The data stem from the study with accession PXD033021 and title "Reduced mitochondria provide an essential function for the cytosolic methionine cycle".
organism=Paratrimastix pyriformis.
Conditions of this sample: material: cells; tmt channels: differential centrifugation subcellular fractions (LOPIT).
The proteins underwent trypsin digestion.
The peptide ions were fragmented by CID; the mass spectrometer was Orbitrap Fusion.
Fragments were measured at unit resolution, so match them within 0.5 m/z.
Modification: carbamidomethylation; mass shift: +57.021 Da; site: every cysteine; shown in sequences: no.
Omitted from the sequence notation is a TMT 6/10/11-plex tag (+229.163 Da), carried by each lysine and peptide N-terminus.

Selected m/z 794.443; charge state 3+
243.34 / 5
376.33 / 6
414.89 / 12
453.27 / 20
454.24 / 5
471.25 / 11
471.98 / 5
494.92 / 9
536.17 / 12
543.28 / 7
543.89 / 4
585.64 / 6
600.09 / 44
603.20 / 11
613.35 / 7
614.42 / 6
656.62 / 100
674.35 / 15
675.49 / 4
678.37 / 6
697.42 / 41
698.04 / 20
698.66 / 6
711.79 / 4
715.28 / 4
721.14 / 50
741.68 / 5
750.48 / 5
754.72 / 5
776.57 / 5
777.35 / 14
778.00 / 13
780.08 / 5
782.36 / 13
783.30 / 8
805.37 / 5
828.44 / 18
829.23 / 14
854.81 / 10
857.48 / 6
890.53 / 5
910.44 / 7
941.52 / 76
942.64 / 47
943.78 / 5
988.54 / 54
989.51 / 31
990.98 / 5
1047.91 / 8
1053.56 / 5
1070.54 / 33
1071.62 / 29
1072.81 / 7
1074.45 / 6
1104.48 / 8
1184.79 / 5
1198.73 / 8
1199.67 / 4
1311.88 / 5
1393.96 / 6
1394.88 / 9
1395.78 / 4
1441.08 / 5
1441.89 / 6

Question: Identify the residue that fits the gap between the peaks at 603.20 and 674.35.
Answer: The distance between the peaks is 71.15, which fits the residue mass of alanine (A), 71.04.

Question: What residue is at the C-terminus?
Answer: It is arginine (R).

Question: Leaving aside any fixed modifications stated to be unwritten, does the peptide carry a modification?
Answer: No modification to report.

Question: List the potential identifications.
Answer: AIAETLCPLLEPAVAEWLR [99%]

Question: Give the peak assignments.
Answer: {"b6++": 414.89, "y8++": 471.25, "b7++": 494.92, "y9++": 536.17, "b9++": 600.09, "y4": 603.20, "b10++": 656.62, "y5": 674.35, "y5 13C": 675.49, "y12++": 697.42, "b5": 715.28, "b11++": 721.14, "y13++": 777.35, "b6": 828.44, "b14++": 854.81, "y8": 941.52, "y8 13C": 942.64, "b7": 988.54, "b7 13C": 989.51, "b17++": 1047.91, "y9-NH3": 1053.56, "y9": 1070.54, "b9": 1198.73, "b9 13C": 1199.67, "b10": 1311.88}